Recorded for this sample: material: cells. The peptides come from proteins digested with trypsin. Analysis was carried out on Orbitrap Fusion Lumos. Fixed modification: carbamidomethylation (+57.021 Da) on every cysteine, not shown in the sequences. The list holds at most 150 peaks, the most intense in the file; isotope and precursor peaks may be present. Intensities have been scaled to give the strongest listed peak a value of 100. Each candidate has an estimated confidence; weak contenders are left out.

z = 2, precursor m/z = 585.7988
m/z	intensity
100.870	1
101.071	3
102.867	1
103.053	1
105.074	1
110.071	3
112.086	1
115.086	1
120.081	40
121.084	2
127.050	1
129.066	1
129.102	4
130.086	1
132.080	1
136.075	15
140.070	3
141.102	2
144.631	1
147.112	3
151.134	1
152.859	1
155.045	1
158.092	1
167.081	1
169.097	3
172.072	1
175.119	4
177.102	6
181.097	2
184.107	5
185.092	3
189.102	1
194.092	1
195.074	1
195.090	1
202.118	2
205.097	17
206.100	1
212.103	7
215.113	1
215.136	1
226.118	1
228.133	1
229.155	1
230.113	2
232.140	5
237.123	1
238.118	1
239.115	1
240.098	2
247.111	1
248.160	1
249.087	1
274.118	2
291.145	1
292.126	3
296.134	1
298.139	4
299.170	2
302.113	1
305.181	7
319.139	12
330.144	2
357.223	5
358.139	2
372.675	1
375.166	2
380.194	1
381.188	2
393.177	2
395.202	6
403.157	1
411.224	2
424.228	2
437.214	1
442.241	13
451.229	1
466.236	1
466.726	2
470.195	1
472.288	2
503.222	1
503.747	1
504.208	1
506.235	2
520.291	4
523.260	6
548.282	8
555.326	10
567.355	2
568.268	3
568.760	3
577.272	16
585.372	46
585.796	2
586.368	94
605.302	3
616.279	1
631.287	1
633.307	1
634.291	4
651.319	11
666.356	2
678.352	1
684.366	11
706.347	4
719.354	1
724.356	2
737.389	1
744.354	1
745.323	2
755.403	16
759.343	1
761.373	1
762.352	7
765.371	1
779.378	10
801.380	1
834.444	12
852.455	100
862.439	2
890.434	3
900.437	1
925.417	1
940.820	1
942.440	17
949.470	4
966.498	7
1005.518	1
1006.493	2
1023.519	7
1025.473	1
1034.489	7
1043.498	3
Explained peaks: 147.11 -> y1 | 248.16 -> y2 | 305.18 -> y3 | 442.24 -> y4 | 555.33 -> y5 | 684.37 -> y6 | 755.40 -> y7 | 852.46 -> y8 | 966.50 -> y9 | 1023.52 -> y10 | 205.10 -> b2 | 319.14 -> b3 | 129.10 -> y1-H2O | 130.09 -> y1-NH3 | 424.23 -> y4-H2O | 666.36 -> y6-H2O | 737.39 -> y7-H2O | 834.44 -> y8-H2O | 949.47 -> y9-NH3 | 1005.52 -> y10-H2O | 1006.49 -> y10-NH3 | 302.11 -> b3-NH3 | 177.10 -> a2 | 291.15 -> a3 | 585.80 -> precursor^2 | 141.10 -> int(PA-CO) | 169.10 -> int(PA) | 172.07 -> int(GN) | 184.11 -> int(NP-CO) | 212.10 -> int(NP) | 296.13 -> int(HGT) | 298.14 -> int(PAE) | 380.19 -> int(ELH) | 411.22 -> int(PAEL) | 437.21 -> int(ELHG) | 451.23 -> int(AELH) | 548.28 -> int(PAELH) | 605.30 -> int(PAELHG) | 110.07 -> imm. H | 120.08 -> imm. F | 121.08 -> imm. F iso1 | 206.10 -> b2 iso1
Possible peptides:
  FGNPAELHGTK | 99%
Modified residues: none | Formula: C52H79N15O16 | Theoretical neutral mass: 1169.5829 Da | Precursor mass error: +0.1 ppm | Matched intensity: 48% | Backbone bonds with an ion: 10 of 10